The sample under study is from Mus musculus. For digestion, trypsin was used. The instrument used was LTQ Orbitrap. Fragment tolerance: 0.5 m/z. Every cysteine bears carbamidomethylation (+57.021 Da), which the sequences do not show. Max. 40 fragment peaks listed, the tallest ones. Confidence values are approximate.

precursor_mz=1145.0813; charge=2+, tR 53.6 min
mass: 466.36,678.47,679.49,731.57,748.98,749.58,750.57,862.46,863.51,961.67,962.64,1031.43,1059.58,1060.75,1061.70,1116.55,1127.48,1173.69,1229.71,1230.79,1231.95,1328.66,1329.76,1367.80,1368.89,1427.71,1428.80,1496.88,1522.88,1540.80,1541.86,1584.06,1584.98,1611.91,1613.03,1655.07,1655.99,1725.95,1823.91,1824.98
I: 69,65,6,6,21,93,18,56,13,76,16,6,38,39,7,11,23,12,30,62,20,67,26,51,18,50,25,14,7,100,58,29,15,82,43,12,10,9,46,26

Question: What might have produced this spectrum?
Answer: SGYQQAASEHGLVVIAPDTSPR(+6.02), 99%

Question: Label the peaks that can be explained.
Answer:
y(4) 466.36
y(6) +PD 678.47
y(7) +A 749.58
y(8) +I 862.46
y(9) +V 961.67
y(10) +V 1060.75
y(11) +L 1173.69
y(12) +G 1230.79
y(13) +H 1367.80
y(14) +E 1496.88
y(14)++ 748.98
y(15) +S 1584.06
y(16) +A 1655.07
y(17) +A 1725.95
b(10) 1059.58
b(11) +G 1116.55
b(12) +L 1229.71
b(13) +V 1328.66
b(14) +V 1427.71
b(15) +I 1540.80
b(16) +A 1611.91
b(18) +PD 1823.91
y(7)-H2O 731.57
b(15)-H2O 1522.88
a(10) 1031.43
y(6) isotope 679.49
y(7) isotope 750.57
y(8) isotope 863.51
y(9) isotope 962.64
y(10) isotope 1061.70
y(12) isotope 1231.95
b(13) isotope 1329.76
y(13) isotope 1368.89
b(14) isotope 1428.80
b(15) isotope 1541.86
y(15) isotope 1584.98
b(16) isotope 1613.03
y(16) isotope 1655.99
b(18) isotope 1824.98

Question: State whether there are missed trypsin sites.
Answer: No missed sites.

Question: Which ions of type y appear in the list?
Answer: y4, y6, y7, y8, y9, y10, y11, y12, y13, y14, y15, y16 and y17.